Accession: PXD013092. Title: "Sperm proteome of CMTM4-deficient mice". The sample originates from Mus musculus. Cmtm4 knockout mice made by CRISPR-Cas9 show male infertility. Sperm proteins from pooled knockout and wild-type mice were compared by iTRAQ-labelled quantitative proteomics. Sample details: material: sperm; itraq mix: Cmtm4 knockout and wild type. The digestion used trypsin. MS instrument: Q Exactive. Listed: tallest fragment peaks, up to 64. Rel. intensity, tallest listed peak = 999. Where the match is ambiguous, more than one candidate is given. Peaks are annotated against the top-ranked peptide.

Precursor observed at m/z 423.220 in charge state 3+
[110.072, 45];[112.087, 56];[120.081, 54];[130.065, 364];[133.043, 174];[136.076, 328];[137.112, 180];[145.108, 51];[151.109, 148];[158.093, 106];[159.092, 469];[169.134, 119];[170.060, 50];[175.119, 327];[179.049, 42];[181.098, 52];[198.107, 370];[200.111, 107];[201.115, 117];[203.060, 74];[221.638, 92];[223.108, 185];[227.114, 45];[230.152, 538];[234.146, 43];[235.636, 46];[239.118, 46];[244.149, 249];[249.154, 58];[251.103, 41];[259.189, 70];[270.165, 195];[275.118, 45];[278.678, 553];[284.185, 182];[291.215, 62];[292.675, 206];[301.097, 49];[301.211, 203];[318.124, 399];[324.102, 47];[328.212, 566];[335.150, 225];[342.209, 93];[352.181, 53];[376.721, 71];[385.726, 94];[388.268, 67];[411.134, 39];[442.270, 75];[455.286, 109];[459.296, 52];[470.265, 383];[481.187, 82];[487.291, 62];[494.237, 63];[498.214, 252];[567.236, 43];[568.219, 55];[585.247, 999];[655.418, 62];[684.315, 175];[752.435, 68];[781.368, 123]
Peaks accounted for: immonium R-NH3 at 112.087, immonium C(cam) at 133.043, immonium Y at 136.076, whole tag at 145.108, b1(2+) at 151.109, y1-NH3 at 158.093, immonium W at 159.092, y1 at 175.119, internal SY-CO at 223.108, b2-NH3(2+) at 235.636, b2(2+) at 244.149, internal SY at 251.103, b3(2+) at 292.675, b1 at 301.211, y2-NH3 at 318.124, internal YC(cam) at 324.102, y2 at 335.150, b4(2+) at 342.209, b5-H2O(2+) at 376.721, b5(2+) at 385.726, internal SYC(cam) at 411.134, a2 at 459.296, b2-NH3 at 470.265, y3-NH3 at 481.187, b2 at 487.291, y3 at 498.214, y4-H2O at 567.236, y4-NH3 at 568.219, y4 at 585.247, y5 at 684.315, b5-H2O at 752.435, y6 at 781.368
Best match: (itraq4)-RWPVSYC(cam)R (confidence 99%)
Modifications: an iTRAQ 4-plex tag on the N-terminus and carbamidomethylation on C7
Calculated monoisotopic mass: 1266.6413 Da
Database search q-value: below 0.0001
Protein match: Saccharopine dehydrogenase-like oxidoreductase (Sccpdh, Q8R127)
Organism: Mus musculus
Observed mass: 1266.638 Da